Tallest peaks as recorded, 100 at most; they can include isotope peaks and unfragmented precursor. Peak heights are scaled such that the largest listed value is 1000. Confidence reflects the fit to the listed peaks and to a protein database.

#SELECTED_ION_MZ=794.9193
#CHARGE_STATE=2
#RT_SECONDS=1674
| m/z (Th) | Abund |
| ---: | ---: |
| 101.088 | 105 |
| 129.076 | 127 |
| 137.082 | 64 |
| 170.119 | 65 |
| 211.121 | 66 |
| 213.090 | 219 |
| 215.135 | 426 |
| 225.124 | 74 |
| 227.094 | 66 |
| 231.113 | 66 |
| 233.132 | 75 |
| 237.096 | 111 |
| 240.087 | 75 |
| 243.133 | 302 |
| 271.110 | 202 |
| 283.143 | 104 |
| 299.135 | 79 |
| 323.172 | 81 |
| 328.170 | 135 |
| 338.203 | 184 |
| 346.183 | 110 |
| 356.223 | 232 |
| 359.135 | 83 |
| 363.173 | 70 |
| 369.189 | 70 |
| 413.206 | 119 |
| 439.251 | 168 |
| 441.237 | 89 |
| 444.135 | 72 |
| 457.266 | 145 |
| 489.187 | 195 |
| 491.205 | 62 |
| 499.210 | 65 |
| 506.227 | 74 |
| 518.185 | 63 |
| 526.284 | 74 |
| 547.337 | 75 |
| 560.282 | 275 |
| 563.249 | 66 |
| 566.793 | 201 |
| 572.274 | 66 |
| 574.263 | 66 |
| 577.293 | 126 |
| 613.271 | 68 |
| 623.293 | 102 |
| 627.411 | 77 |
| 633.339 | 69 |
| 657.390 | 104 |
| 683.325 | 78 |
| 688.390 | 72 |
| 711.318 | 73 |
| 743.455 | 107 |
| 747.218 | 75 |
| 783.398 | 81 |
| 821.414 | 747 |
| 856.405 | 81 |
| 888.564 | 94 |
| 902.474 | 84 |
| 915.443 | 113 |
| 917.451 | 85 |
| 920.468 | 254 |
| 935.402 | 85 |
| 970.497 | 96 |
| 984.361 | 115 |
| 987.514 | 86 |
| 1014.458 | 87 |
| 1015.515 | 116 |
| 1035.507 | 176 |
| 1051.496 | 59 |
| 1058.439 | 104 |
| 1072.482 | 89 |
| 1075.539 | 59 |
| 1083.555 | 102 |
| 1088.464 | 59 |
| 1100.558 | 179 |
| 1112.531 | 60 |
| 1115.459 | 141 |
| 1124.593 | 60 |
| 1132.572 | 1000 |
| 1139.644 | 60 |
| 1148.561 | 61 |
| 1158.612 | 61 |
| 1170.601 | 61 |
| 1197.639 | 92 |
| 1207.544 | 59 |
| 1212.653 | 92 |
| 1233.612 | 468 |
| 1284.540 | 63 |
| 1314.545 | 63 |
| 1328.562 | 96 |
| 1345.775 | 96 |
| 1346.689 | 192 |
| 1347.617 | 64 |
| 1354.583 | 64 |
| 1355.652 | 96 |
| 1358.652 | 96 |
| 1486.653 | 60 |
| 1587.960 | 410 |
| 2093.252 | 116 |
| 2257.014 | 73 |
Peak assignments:
y5+: 577.293
y7+: 821.414
y8+: 920.468
y9+: 1035.507
y10+: 1132.572
y10++: 566.793
y11+: 1233.612
y12+: 1346.689
b2+: 243.133
b3+: 356.223
b4+: 457.266
b11+: 1212.653
y5-NH3+: 560.282
y8-H2O+: 902.474
b2-H2O+: 225.124
b3-H2O+: 338.203
b4-H2O+: 439.251
a2+: 215.135
PFT-H2O internal: 328.170
PFT internal: 346.183
TPDV internal: 413.206
Suggested sequence: EIITPDVPFTVDKD
Confidence in the match: 99%
Modified residues: none | Elemental formula: C72H113N15O25 | Calculated monoisotopic mass: 1587.8032 Da | Error: +13.1 ppm | Bond coverage: 8 of 13 | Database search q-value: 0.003 | Source protein: Calsyntenin-1 (CLSTN1, O94985) | Taxon: Homo sapiens | Observed mass: 1587.824 Da | Order not shown by the fragments: E1-I2, P8-F9, T10-V11, D12-D14

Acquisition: Taxonomy: Homo sapiens. Sample details: run type: fraction series; strain: IHW09023; material: HLA-homozygous B lymphoblastoid cells; medium: RPMI with 15% fetal bovine serum and sodium pyruvate; extract: HLA-DQ-bound peptides (SPVL3 antibody affinity eluate); fraction: RP-HPLC fraction 22. Prep note: protease digestion skipped. Which instrument? TripleTOF 5600.